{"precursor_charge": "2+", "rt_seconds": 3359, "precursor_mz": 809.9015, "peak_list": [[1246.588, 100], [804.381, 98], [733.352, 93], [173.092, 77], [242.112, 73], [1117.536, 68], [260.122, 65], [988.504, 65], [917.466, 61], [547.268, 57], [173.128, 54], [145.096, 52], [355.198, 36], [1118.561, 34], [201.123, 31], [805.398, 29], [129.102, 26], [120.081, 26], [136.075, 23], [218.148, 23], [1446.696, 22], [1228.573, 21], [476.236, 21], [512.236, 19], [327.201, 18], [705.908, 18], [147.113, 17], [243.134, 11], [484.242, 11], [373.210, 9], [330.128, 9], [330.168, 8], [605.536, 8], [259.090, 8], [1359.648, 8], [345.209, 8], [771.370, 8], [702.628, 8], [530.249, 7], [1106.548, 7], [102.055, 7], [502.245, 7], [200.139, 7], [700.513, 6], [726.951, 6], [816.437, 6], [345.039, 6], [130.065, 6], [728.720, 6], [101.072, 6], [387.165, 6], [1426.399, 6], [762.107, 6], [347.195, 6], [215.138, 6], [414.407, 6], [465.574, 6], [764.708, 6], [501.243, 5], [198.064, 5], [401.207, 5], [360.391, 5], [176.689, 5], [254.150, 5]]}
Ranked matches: {"TASIEEALAWAEEAK": "99%"}
Modifications: none
Elemental formula: C71H111N17O26
Error: -0.1 ppm
Protein's organism: Bacillus subtilis
Neutral mass: 1617.788 Da
Order taken from the database: T1-A2
What each peak is: 147.113 (y1), 218.148 (y2), 347.195 (y3), 476.236 (y4), 547.268 (y5), 733.352 (y6), 804.381 (y7), 917.466 (y8), 988.504 (y9), 1117.536 (y10), 1246.588 (y11), 1359.648 (y12), 1446.696 (y13), 173.092 (b2), 260.122 (b3), 373.210 (b4), 502.245 (b5), 129.102 (y1-H2O), 200.139 (y2-H2O), 201.123 (y2-NH3), 330.168 (y3-NH3), 530.249 (y5-NH3), 1228.573 (y11-H2O), 242.112 (b3-H2O), 355.198 (b4-H2O), 484.242 (b5-H2O), 145.096 (a2), 345.209 (a4), 215.138 (internal-IE-CO), 243.134 (internal-IE), 259.090 (internal-EE), 330.128 (internal-EEA), 387.165 (internal-WAE), 102.055 (immonium E)

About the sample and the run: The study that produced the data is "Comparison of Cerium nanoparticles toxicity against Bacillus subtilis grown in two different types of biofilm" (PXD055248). The sample material stems from Bacillus subtilis. The study compares the proteome of Bacillus subtilis grown in two biofilm modes, pellicle biofilm and swarming, and the bacterial response to cerium oxide and SiO2 nanoparticles at high and low concentrations in each mode. Shotgun proteomics was used to find differences linked to growth mode, such as sporulation, and to nanoparticle exposure, such as iron homeostasis. Cell pellets lysed in urea/CTAB buffer, proteins embedded in photopolymerised polyacrylamide plugs, reduced, alkylated, in-gel trypsin digestion; nanoLC C18 (nanoACQUITY) coupled to Q Exactive Plus, positive mode, top-10 data-dependent HCD. The sample was digested using trypsin.